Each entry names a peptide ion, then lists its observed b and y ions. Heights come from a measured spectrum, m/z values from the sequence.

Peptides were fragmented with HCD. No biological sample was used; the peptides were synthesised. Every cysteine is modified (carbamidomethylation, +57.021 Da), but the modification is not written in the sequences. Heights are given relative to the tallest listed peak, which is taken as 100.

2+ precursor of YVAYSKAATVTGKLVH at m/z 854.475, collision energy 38
156.077=100.00% y1
255.145=25.49% y2
263.139=77.00% b2
334.176=47.24% b3
368.229=8.21% y3
496.324=2.94% y4
497.239=3.02% b4
553.346=7.22% y5
584.271=2.28% b5
606.359=1.72% y12(2+)
654.393=11.15% y6
712.366=1.70% b6
727.406=2.03% b14(2+)
753.462=2.49% y7
783.404=7.93% b7
854.509=7.57% y8
925.547=6.46% y9
955.488=1.51% b9
996.584=6.68% y10
1124.679=3.13% y11
1211.711=2.91% y12
1453.805=2.04% b14

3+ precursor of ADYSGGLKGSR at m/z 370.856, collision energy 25
175.119=1.61% y1
187.071=15.99% b2
224.137=0.97% y4(2+)
262.151=0.72% y2
280.679=0.80% y5(2+)
309.190=3.26% y6(2+)
319.172=10.45% y3
337.701=23.35% y7(2+)
350.135=0.41% b3
381.217=67.87% y8(2+)
437.167=0.09% b4
447.267=9.80% y4
462.749=100.00% y9(2+)
520.262=57.67% y10(2+)
551.210=0.06% b6
560.352=1.85% y5
617.373=3.46% y6
674.394=12.48% y7
761.426=13.16% y8

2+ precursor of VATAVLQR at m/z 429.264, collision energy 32
171.113=52.29% b2
175.119=19.45% y1
258.169=4.31% y4(2+)
272.160=17.36% b3
293.687=1.10% y5(2+)
303.178=11.52% y2
343.198=5.30% b4
344.211=2.33% y6(2+)
416.262=59.23% y3
442.266=0.77% b5
515.330=68.99% y4
586.367=50.78% y5
687.415=100.00% y6
758.452=36.57% y7

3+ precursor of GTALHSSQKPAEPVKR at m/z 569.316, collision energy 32
159.076=7.97% b2
175.119=21.81% y1
230.114=10.44% b3
250.171=4.59% y4(2+)
343.198=3.26% b4
398.737=76.17% y7(2+)
455.741=1.83% b9(2+)
462.785=7.73% y8(2+)
480.257=12.81% b5
499.335=50.63% y4
504.267=5.02% b10(2+)
539.786=1.82% b11(2+)
567.289=7.25% b6
570.330=6.66% y10(2+)
604.307=4.96% b12(2+)
613.846=29.17% y11(2+)
628.378=16.41% y5
654.321=8.92% b7
682.376=50.00% y12(2+)
699.415=23.93% y6
738.918=11.77% y13(2+)
766.415=4.80% b15(2+)
774.436=14.54% y14(2+)
782.379=21.50% b8
796.468=100.00% y7
910.474=14.25% b9
924.562=4.72% y8
1052.621=2.64% y9
1139.653=1.95% y10
1207.607=2.54% b12